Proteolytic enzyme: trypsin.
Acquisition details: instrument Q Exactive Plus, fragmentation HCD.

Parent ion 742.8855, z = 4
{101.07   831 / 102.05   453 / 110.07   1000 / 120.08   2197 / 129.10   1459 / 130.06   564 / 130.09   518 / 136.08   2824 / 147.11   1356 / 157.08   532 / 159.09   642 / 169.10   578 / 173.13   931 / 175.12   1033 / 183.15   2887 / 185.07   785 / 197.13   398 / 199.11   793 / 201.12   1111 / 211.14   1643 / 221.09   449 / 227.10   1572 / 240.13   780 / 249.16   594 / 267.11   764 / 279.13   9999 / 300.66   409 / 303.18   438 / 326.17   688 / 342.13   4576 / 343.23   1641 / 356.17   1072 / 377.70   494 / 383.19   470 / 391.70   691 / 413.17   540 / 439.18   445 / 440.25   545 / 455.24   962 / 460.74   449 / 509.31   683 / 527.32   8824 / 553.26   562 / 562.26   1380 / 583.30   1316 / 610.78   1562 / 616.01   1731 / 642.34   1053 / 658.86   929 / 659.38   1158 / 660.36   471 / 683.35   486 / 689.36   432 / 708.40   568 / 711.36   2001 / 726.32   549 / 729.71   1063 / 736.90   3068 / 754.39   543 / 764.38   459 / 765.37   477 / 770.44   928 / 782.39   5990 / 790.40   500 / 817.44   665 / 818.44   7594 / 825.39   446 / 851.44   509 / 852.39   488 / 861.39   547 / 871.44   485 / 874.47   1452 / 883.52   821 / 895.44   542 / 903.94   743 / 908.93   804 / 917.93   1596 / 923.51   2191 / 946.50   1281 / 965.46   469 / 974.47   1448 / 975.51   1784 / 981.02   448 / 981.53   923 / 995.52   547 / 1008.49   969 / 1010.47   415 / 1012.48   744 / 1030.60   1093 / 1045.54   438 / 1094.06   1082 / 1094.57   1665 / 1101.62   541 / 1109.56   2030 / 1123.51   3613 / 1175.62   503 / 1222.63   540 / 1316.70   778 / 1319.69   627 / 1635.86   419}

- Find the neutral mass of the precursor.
  First m/z − 1.00728, then × 4: 2967.513 Da.

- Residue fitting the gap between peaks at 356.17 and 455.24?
  The gap comes to 99.07. The residue that fits is valine (V), residue mass 99.07.

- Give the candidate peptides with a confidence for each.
  FAHVQQAPEDPIYGVTNAFLKDPSPVK
Confidence: very high

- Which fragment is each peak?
  imm Q = 101.07; imm E = 102.05; imm H = 110.07; imm F = 120.08; y1-H2O = 129.10; y1-NH3 = 130.09; imm Y = 136.08; y1 = 147.11; internal AP = 169.10; internal VT-CO = 173.13; internal PI-CO = 183.15; internal PV = 197.13; internal PE-CO = 199.11; internal VT = 201.12; internal PI = 211.14; internal YG = 221.09; internal PE = 227.10; internal DPI = 326.17; internal PED = 342.13; y3 = 343.23; b3 = 356.17; b7-NH3++ = 383.19; b7++ = 391.70; internal APED = 413.17; internal PEDP = 439.18; b4 = 455.24; y5-H2O = 509.31; y5 = 527.32; b10-H2O++ = 553.26; b10++ = 562.26; b5 = 583.30; b11++ = 610.78; y17+++ = 616.01; y6 = 642.34; y12++ = 658.86; y13++ = 708.40; b6 = 711.36; y20+++ = 729.71; y14++ = 736.90; a7 = 754.39; b7-H2O = 764.38; b7-NH3 = 765.37; y7 = 770.44; b7 = 782.39; y15++ = 818.44; y8 = 883.52; y17++ = 923.51; y18++ = 981.02; y18++ iso1 = 981.53; b9 = 1008.49; y9 = 1030.60; y19++ = 1045.54; y20++ = 1094.06; y20++ iso1 = 1094.57; y10 = 1101.62; b10 = 1123.51; y12 = 1316.70; y15 = 1635.86

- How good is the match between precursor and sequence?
  theoretical_mz=742.8855; error=-0.1 ppm.

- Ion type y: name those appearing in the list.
  y1, y3, y5, y6, y7, y8, y9, y10, y12, y13, y14, y15, y17, y18, y19 and y20.

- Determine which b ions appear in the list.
  b3, b4, b5, b6, b7, b9, b10 and b11.